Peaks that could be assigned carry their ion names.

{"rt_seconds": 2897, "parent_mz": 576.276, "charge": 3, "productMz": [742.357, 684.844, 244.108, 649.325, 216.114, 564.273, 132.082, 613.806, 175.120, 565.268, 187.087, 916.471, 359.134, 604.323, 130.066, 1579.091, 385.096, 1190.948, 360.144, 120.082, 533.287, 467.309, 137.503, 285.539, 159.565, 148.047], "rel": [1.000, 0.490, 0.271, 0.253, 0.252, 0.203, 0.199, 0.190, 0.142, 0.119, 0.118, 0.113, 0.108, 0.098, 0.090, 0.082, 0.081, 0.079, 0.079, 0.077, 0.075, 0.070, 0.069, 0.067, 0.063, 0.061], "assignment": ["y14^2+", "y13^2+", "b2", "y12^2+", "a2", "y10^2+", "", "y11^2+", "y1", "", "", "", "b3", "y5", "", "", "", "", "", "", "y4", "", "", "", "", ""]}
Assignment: GWDAAVGAIEMANLMR and a sodium ion in place of a proton (+21.982 Da), position not fixed by the fragments 0.90

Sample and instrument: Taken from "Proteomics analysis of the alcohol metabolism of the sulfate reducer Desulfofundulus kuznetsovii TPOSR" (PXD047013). Sample source (organism): Desulfofundulus sp. TPOSR. The study asks which enzymes a newly isolated thermophilic sulfate reducer uses to oxidise methanol, since its methyl transferase operon is incomplete. Cells were grown with sulfate and methanol, ethanol or lactate as electron donor, in medium with or without cobalt and vitamin B12, and whole-cell proteomes were compared by label-free quantification. Sample conditions: strain: TPOSR (DSM 110707); genome: GCF_011393055.1; material: cells; treatment: lactate (20 mM) as electron donor; time: mid-exponential phase. The enzyme used for digestion was trypsin. Fragment spectra were generated by HCD and measured on Orbitrap Exploris 480.